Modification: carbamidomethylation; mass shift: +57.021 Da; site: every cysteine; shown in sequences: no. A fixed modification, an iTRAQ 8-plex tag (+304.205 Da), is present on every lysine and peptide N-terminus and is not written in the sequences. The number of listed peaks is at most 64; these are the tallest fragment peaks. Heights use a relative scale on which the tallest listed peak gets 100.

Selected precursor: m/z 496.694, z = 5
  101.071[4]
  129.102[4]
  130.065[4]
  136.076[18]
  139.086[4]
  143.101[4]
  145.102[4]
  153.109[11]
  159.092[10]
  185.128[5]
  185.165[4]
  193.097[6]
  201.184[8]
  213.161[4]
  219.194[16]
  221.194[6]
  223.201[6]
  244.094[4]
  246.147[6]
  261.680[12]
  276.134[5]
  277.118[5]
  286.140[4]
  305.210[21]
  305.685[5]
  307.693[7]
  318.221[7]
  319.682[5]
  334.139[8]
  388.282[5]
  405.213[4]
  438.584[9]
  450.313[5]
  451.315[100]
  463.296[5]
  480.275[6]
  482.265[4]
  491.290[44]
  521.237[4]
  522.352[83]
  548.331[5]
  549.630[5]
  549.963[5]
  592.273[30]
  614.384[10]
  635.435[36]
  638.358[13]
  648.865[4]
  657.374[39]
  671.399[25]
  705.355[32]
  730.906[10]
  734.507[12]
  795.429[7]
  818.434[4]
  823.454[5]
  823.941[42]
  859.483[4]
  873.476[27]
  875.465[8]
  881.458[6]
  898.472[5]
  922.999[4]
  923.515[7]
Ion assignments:
y1	451.315
y2	522.352
y2++	261.680
y3	635.435
y3++	318.221
y4	734.507
b1	491.290
b2	638.358
b5++	657.374
b6++	730.906
b7++	795.429
b8++	823.941
b9++	873.476
b10++	922.999
b5-NH3++	648.865
a1	463.296
int. LA	185.128
int. VL-CO	185.165
int. VL	213.161
int. QD	244.094
int. FQ	276.134
int. FE	277.118
int. EGV	286.140
int. FEG	334.139
int. DK	548.331
int. FQDK	823.454
imm. Q	101.071
imm. W	159.092
whole tag	305.210
Candidate peptides: {"WFQDKFEGVVLAK": 0.99}
Elemental formula: C97[13C]21H183N26[15N]3O28; Explained intensity: 65%; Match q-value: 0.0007; Protein match: 50S ribosomal protein L5, chloroplastic (PTTT1_LOCUS32533, A0A8J9SAR4); Location: 162-174; Protein's organism: Phaeodactylum tricornutum; Measured neutral mass: 2478.434 Da

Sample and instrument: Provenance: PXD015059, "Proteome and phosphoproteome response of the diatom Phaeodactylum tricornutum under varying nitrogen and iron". The sample was sourced from Phaeodactylum tricornutum. The sample: material: cells. The proteins had been digested by trypsin. Source instrument: LTQ Orbitrap Velos.